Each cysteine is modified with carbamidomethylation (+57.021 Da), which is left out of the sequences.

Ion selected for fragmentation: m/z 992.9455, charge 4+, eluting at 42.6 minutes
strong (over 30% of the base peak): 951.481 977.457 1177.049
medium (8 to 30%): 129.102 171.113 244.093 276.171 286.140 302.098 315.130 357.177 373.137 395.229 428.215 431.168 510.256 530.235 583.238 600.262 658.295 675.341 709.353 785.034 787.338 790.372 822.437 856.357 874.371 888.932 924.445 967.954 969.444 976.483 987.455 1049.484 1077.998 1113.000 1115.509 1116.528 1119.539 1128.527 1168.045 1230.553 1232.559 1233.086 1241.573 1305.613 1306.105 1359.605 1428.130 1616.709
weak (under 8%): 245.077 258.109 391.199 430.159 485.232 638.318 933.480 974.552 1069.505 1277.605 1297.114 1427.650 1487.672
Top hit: [Carbamyl]-SYHVQESLQDEGAEPTGYSAELSSEGIRDDRNEEK
Certainty: secure, 99%
Could also be: none close
Mods: carbamylation on the N-terminus; Precursor mass error: -1.3 ppm; Intensity explained: 68%; Backbone bonds with an ion: 19 of 34; Source protein: Ezrin (EZR, P15311); Protein positions: 482-516; Organism: Homo sapiens; Precursor neutral mass: 3967.753 Da; Order not fixed by the main ion series: S1-H3, G12-A13, E21-D29, R31-K35
Peaks accounted for:
y(1)-H2O	129.102
GI internal	171.113
QD internal	244.093
DE internal	245.077
QE internal	258.109
DEG internal	302.098
VQE internal	357.177
QDE internal	373.137
QDEG internal	430.159
b(3)	431.168
b(8)-H2O^2	485.232
b(4)	530.235
b(5)	658.295
y(5)	675.341
y(21)^3	785.034
b(6)	787.338
y(6)	790.372
b(7)-H2O	856.357
b(7)	874.371
y(15)^2	888.932
y(16)^2	924.445
y(17)^2	967.954
b(8)-H2O	969.444
b(8)	987.455
y(18)^2	1049.484
y(19)-NH3^2	1069.505
y(19)^2	1077.998
b(9)	1115.509
y(20)-H2O^2	1119.539
y(20)^2	1128.527
y(21)-H2O^2	1168.045
y(21)^2	1177.049
b(10)	1230.553
y(22)-H2O^2	1232.559
y(22)^2	1241.573
y(24)^2	1305.613
y(24)^2 isotope	1306.105
b(11)	1359.605
y(26)^2	1427.650
b(14)	1616.709

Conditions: The sample originates from Homo sapiens. Fragmentation used: HCD.